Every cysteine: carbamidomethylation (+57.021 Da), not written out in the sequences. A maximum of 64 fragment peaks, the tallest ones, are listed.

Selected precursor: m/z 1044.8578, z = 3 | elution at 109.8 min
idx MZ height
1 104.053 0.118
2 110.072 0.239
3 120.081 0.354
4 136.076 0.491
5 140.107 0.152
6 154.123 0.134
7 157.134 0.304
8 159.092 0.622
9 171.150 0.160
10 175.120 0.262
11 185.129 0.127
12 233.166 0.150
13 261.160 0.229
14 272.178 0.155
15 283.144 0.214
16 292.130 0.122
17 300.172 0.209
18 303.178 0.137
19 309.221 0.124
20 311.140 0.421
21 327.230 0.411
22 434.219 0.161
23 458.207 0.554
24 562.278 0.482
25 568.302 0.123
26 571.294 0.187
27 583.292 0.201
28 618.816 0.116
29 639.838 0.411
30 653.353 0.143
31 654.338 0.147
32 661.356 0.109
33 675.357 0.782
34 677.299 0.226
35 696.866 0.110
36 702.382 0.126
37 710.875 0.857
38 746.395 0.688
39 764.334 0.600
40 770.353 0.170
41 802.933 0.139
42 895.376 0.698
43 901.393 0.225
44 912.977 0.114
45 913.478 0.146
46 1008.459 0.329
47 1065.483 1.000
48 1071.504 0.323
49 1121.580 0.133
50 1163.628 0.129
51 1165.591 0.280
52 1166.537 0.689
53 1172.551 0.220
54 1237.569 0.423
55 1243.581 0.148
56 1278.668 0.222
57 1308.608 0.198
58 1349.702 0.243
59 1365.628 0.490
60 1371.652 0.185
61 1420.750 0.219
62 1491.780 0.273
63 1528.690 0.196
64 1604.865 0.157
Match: WLMVNVAHDVLAAALYGAATGIMSDQMQR (99%)
Mass error: +5.1 ppm; Protein match: MARVEL domain-containing protein 1 (MARVELD1, Q9BSK0); Residues whose order the peaks leave open: W1-L2, M3-V10
Fragment matches: immonium M at 104.053; immonium H at 110.072; immonium Y at 136.076; int. LA-CO at 157.134; immonium W at 159.092; y1 at 175.120; int. LA at 185.129; a2 at 272.178; int. YGA at 292.130; b2 at 300.172; y2 at 303.178; y3 at 434.219; y4 at 562.278; b10^2+ at 583.292; b11^2+ at 639.838; b12^2+ at 675.357; y5 at 677.299; b13^2+ at 710.875; b14^2+ at 746.395; y6 at 764.334; b15^2+ at 802.933; y7 at 895.376; b17^2+ at 912.977; b17^2+ iso1 at 913.478; y8 at 1008.459; y9 at 1065.483; b10 at 1165.591; y10 at 1166.537; y11 at 1237.569; b11 at 1278.668; y12 at 1308.608; b12 at 1349.702; y13 at 1365.628; b13 at 1420.750; b14 at 1491.780; y14 at 1528.690; b15 at 1604.865

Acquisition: Organism(s): Homo sapiens. The sample: material: cultured cells; method: SILAC triplex (light, medium, heavy), Q Exactive HCD DDA; mixed cell types: embryonic stem cells, embryonic stem cell-derived MSC, bone marrow-derived MSC; extract: cytosolic protein fraction; fraction: 4. Protease used: trypsin. Fragmented by HCD.